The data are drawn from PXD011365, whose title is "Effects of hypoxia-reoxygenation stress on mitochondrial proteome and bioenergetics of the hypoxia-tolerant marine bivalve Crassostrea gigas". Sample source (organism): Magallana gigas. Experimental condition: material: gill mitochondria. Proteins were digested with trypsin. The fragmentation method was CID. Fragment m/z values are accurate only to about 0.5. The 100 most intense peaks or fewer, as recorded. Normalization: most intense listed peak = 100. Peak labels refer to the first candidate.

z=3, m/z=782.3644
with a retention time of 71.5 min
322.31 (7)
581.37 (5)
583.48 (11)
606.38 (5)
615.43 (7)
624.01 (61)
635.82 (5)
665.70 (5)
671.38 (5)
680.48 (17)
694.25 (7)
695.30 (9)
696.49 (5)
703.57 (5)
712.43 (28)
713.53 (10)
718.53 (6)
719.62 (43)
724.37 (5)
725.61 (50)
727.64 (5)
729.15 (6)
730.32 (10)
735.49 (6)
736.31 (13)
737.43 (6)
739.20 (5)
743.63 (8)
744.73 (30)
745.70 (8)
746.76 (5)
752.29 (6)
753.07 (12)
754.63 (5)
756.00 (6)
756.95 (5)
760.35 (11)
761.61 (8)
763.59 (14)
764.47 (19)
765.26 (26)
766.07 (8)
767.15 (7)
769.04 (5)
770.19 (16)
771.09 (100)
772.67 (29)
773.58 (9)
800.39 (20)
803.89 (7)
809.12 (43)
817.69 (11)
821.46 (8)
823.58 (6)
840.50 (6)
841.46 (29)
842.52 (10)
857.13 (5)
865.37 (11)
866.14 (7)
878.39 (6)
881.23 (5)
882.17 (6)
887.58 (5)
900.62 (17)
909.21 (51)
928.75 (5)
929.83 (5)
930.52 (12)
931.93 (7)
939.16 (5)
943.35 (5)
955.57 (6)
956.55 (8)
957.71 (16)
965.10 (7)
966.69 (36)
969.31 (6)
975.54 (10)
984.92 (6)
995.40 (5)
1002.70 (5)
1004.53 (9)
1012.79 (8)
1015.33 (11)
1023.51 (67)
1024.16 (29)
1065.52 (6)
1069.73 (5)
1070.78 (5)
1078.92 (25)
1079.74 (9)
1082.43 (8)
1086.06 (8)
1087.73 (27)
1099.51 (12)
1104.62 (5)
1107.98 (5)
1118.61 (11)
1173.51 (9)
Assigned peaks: y2 at 322.31; y4 at 583.48; y5 at 712.43; y6 at 841.46; y7 at 1004.53; y8 at 1118.61; y9 2+ at 624.01; y10 2+ at 680.48; y12 2+ at 809.12; y13 2+ at 865.37; y14 2+ at 909.21; y15 2+ at 966.69; y16 2+ at 1023.51; y17 2+ at 1087.73; y17 3+ at 725.61; y18 3+ at 763.59; b10 at 1099.51; b13 2+ at 753.07; b14 2+ at 817.69; b16 2+ at 939.16; b18 2+ at 1086.06; y5-NH3 at 695.30; y5-NH3 M+1 at 696.49; y5 M+1 at 713.53; y6 M+1 at 842.52
Top candidate: GNQNDSIQEIKNYEENFFR (0.99)
Mass error: -0.3 ppm; Matched intensity: 41%; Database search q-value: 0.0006; Observed mass: 2344.071 Da